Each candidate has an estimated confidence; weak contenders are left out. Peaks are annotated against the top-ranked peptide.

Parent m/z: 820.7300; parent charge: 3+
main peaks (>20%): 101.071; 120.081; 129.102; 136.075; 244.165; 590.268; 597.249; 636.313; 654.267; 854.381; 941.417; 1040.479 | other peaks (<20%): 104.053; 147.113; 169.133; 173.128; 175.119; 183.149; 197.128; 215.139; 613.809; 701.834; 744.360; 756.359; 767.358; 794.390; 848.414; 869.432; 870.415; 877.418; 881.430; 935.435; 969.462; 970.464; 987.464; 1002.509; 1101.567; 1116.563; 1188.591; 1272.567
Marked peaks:
y1 +R: 175.119
y5: 597.249
y6 +G: 654.267
y7 +L: 767.358
y8 +S: 854.381
y9 +S: 941.417
y10 +V: 1040.479
y12 +TM: 1272.567
b8: 869.432
b11 +TFA: 1188.591
y6-CH4SO: 590.268
y9-CH4SO: 877.418
b12-H2O++: 636.313
b13-H2O++: 701.834
imm Q: 101.071
imm M: 104.053
imm F: 120.081
Best match: GSEKPLEQTFATMVSSLGSGM[Oxidation]MR [45%] or GSEKPLEQTFATMVSSLGSGMM[Oxidation]R [45%]
Too few site-determining ions to place the modification firmly.
Protein match: Phosphatidylinositol-3-phosphatase SAC1 (SACM1L, Q9NTJ5)
Species: Homo sapiens
Measured neutral mass: 2459.168 Da

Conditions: The sample under study is from Homo sapiens. Protease used: trypsin. Precursors were fragmented using HCD.